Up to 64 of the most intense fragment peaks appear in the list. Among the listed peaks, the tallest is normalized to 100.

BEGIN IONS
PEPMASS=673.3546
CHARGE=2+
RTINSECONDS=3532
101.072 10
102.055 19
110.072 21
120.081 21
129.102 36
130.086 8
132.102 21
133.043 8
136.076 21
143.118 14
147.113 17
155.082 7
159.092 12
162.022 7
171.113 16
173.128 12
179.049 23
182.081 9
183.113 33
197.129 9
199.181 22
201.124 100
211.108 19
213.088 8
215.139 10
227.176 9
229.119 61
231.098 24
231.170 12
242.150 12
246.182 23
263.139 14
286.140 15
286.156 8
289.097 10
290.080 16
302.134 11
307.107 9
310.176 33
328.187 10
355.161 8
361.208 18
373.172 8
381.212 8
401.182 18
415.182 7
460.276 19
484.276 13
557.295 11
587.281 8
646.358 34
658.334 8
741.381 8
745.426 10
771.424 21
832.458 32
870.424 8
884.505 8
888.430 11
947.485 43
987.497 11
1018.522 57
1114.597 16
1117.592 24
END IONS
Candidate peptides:
1. EVVADSVWVDVK 0.99
Chemical formula: C61H96N14O20
Theoretical neutral mass: 1344.6925 Da
Precursor error: +1.6 ppm
Explained intensity: 58%
Bond coverage: 10 of 11
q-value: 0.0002
Peaks accounted for: y1 = 147.113; y2 = 246.182; y3 = 361.208; y4 = 460.276; y5 = 646.358; y6 = 745.426; y7 = 832.458; y8 = 947.485; y9 = 1018.522; y10 = 1117.592; b2 = 229.119; b3 = 328.187; y1-H2O = 129.102; y1-NH3 = 130.086; b2-H2O = 211.108; b3-H2O = 310.176; b4-H2O = 381.212; a1 = 102.055; a2 = 201.124; internal VA-CO = 143.118; internal VA = 171.113; internal VAD = 286.140; internal VW = 286.156; internal DSV = 302.134; internal VADS = 373.172; internal WVD = 401.182; imm. W = 159.092

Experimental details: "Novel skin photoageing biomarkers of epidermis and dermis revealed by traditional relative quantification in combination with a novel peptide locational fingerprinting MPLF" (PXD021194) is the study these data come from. The sample was sourced from Homo sapiens. The digest was prepared with trypsin. The mass spectrometer was Q Exactive.